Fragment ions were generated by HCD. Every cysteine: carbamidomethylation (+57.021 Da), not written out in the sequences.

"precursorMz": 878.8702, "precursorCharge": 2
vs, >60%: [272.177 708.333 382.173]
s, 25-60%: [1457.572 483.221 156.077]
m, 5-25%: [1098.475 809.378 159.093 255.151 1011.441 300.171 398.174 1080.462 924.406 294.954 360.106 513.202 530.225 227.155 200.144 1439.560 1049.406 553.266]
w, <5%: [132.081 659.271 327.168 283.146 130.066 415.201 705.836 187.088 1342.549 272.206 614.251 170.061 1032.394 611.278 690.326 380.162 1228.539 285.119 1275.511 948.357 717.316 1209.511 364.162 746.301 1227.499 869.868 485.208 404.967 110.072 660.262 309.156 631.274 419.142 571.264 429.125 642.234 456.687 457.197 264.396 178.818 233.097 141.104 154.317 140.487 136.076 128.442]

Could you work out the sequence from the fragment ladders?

With m/z 878.8702 and charge 2+, the precursor has a neutral mass of 1755.726 Da.

In the y series, reading runs from the C-terminus and begins at water plus a proton (19.018):
y1 156.077: +137.059 = H
y2 285.119: +129.042 = E
y3 382.173: +97.054 = P
y4 483.221: +101.048 = T
y(n) 611.278: +128.057 = a mass that would fit Q, or A + G
y(n) 708.333: +97.055 = P
y(n) 809.378: +101.045 = T
y(n) 924.406: +115.028 = D
y(n) 1011.441: +87.035 = S
y(n) 1098.475: +87.034 = S
y(n) 1227.499: +129.024 = E
y(n) 1457.572: +230.073 = a mass that would fit D + D, or E + T
What remains between the final y ion and the whole peptide (MH+)? 299.16 = a mass that would fit L/I + W

The b ladder begins at 1.007 (a proton) and is read from the N-terminus:
b2 300.171: +299.164 = a mass that would fit L/I + W
b3 415.201: +115.030 = D
b4 530.225: +115.024 = D
b5 659.271: +129.046 = E
b6 746.301: +87.030 = S
b8 948.357: +202.056 = a mass that would fit D + S
b9 1049.406: +101.049 = T

From these steps alone: <299.164>DDESSDTP<128.057>TPEH.

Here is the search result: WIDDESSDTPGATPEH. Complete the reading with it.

- WI: calculated 299.163, observed 299.164
- GA: calculated 128.059, observed 128.057
Its calculated mass is 1755.722 Da, and the precursor gives 1755.726.

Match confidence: very high
Fragment assignments: 272.177: a2 | 708.333: y7 | 382.173: y3 | 1457.572: y14 | 483.221: y4 | 156.077: y1 | 1098.475: y11 | 809.378: y8 | 159.093: immonium W | 1011.441: y10 | 300.171: b2 | 1080.462: y11-H2O | 924.406: y9 | 360.106: int(DDE) | 530.225: b4 | 1439.560: y14-H2O | 1049.406: b9 | 553.266: int(PGATPE) | 659.271: b5 | 327.168: int(TPGA) | 415.201: b3 | 1342.549: y13 | 611.278: y6 | 690.326: y7-H2O | 285.119: y2 | 948.357: b8 | 1209.511: y12-H2O | 364.162: y3-H2O | 746.301: b6 | 1227.499: y12 | 869.868: precursor-H2O^2+ | 110.072: immonium H | 631.274: a5 | 419.142: int(DESS)